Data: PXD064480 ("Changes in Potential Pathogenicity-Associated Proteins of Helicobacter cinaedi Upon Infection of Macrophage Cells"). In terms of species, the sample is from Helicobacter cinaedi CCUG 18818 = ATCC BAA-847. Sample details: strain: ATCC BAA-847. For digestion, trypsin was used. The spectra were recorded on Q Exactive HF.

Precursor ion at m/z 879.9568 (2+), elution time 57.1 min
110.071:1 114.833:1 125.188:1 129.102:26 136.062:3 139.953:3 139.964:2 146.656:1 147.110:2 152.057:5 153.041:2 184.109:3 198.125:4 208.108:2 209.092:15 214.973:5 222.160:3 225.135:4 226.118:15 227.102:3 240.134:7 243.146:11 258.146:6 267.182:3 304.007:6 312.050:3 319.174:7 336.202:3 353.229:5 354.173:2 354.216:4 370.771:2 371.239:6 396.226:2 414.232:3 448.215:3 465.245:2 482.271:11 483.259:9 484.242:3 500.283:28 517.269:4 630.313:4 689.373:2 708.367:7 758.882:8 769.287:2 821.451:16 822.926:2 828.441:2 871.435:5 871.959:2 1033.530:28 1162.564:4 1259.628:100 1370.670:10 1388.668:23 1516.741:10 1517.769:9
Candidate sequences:
- NKKEPEPDIFIESGR, probability 0.99
Modifications: none
Elemental formula: C77H123N21O26
Theoretical neutral mass: 1757.8948 Da
Backbone bonds with an ion: 10 of 14
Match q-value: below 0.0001
Protein: Arginine decarboxylase (speA, A0AAI8QI58)
Protein's organism: Helicobacter cinaedi
Precursor neutral mass: 1757.899 Da
Order not shown by the fragments: P7-D8, F10-I11, S13-R15
Matched peaks: 319.174 -> y3, 448.215 -> y4, 708.367 -> y6, 821.451 -> y7, 1033.530 -> y9, 517.269 -> y9 2+, 1162.564 -> y10, 1259.628 -> y11, 630.313 -> y11 2+, 1388.668 -> y12, 1516.741 -> y13, 758.882 -> y13 2+, 822.926 -> y14 2+, 243.146 -> b2, 371.239 -> b3, 500.283 -> b4, 1370.670 -> y12-H2O, 225.135 -> b2-H2O, 226.118 -> b2-NH3, 353.229 -> b3-H2O, 354.216 -> b3-NH3, 482.271 -> b4-H2O, 483.259 -> b4-NH3, 871.435 -> precursor-NH3 2+, 209.092 -> int. EP-H2O, 227.102 -> int. EP, 240.134 -> int. KE-H2O, 258.146 -> int. KE, 484.242 -> int. KEPE